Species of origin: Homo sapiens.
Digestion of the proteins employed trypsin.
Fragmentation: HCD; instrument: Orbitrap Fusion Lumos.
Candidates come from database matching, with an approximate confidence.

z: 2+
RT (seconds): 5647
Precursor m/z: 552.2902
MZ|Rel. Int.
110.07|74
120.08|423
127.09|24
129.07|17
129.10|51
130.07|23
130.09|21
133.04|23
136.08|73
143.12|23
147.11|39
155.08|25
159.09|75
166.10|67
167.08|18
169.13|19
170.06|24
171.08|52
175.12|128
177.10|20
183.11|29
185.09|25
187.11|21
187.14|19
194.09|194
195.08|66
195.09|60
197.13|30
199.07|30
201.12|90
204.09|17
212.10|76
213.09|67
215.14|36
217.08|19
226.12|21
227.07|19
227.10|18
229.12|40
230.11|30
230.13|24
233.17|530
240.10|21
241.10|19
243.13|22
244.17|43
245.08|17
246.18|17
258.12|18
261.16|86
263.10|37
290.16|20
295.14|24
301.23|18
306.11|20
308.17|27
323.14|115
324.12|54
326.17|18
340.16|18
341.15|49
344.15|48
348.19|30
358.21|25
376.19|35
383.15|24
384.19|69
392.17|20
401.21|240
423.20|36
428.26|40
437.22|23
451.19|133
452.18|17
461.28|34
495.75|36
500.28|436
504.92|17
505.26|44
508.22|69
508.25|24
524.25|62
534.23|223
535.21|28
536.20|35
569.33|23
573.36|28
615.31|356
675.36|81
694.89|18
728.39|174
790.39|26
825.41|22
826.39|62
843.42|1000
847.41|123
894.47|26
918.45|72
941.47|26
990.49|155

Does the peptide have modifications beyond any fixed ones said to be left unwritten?
Yes. The peptide carries the following: deamidation on N3.

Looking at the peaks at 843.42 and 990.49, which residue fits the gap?
Measured gap 147.07 versus residue mass 147.07: a match to phenylalanine (F).

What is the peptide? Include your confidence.
LFN(+0.98)LDVPER - secure, 99%

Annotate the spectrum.
imm F: 120.08
internal VP-CO: 169.13
y1: 175.12
internal VP: 197.13
internal N(+0.98)L-CO: 201.12
internal PE: 227.10
internal N(+0.98)L: 229.12
a2: 233.17
b2: 261.16
internal FN(+0.98): 263.10
internal VPE: 326.17
internal N(+0.98)LD: 344.15
a3: 348.19
b3: 376.19
y3-NH3: 384.19
y3: 401.21
y8^2: 495.75
y4: 500.28
y5: 615.31
y6: 728.39
y7-H2O: 825.41
y7-NH3: 826.39
y7: 843.42
y8: 990.49

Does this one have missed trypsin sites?
None present.

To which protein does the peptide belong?
Cartilage intermediate layer protein 2 (CILP2, Q8IUL8), residues 726 to 734.

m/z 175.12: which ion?
The peak at m/z 175.12 is y1: the last residue (R), charge 1+.

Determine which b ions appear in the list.
b2 and b3.